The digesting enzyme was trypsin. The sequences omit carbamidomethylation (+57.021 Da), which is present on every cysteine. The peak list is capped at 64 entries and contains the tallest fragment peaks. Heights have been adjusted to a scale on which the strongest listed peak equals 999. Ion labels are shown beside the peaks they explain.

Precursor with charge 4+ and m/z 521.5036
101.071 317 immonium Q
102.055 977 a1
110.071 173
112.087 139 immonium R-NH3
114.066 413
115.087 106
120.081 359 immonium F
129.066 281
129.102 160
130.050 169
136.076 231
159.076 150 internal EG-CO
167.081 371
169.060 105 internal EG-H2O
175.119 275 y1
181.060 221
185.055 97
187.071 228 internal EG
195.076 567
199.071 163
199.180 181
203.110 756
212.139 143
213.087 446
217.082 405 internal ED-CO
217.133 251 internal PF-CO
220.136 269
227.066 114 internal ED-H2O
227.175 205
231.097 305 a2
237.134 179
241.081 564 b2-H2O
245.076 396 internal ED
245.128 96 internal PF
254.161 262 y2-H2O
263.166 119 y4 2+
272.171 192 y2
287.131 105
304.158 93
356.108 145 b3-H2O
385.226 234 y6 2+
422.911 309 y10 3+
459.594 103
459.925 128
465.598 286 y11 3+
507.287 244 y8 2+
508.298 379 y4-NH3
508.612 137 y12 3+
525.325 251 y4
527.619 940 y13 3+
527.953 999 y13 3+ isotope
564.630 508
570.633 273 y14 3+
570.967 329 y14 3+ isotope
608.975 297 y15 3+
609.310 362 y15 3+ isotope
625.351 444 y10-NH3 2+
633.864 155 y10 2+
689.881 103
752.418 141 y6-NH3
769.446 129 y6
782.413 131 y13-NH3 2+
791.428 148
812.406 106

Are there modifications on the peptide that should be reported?
None.

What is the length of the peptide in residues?
The peptide is 17 residues long.

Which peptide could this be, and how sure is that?
EEDEGEQPRPFPFPRPR
Conf.: almost certain, 99%

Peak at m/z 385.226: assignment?
Ion: y6 2+. m/z: 385.226. Corresponds to the last 6 residues (PFPRPR), charge 2+.

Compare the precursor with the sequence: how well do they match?
The error is -3.2 ppm, given a calculated m/z of 521.5053.

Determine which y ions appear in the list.
y1, y2, y4, y6, y8, y10, y11, y12, y13, y14 and y15.